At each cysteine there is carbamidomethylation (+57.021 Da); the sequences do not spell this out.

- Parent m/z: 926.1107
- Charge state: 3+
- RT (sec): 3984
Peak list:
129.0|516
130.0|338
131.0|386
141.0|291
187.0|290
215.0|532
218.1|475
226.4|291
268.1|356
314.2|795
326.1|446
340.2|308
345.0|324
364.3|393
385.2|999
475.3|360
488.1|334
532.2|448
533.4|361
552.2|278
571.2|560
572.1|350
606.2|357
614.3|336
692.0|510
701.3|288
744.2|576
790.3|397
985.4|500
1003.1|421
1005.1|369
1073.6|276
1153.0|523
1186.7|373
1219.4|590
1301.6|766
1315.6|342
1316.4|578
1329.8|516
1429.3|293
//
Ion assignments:
- 218.1: y2
- 475.3: y4
- 1219.4: y11
- 1073.6: y19^2
- 215.0: b2
- 314.2: b3
- 385.2: b4
- 532.2: b5
- 552.2: b10^2
- 129.0: y1-18
- 701.3: y6-17
- 187.0: a2
- 1315.6: b12 or b24^2
Ranking: {"(+42.01)-GDVAFVKDQTVIQNTDGNNNEAWAK": "85%"}
PTMs: acetylation on the N-terminus
Elemental formula: C119H182N34O43
Theoretical neutral mass: 2775.3100 Da
Bonds covered: 9 of 24
Source protein: Serotransferrin (TF, Q29443)
Residues: 554-578
Measured neutral mass: 2775.310 Da

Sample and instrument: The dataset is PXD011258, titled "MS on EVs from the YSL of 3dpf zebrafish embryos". Organism of origin: Danio rerio. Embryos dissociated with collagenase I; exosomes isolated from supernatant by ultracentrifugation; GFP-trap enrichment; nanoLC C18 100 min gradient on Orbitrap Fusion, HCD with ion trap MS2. Enzyme used for proteolysis: trypsin. Mass spectrometer LTQ Orbitrap, fragmentation HCD. Low-resolution MS/MS; allow 0.5 m/z on fragment masses.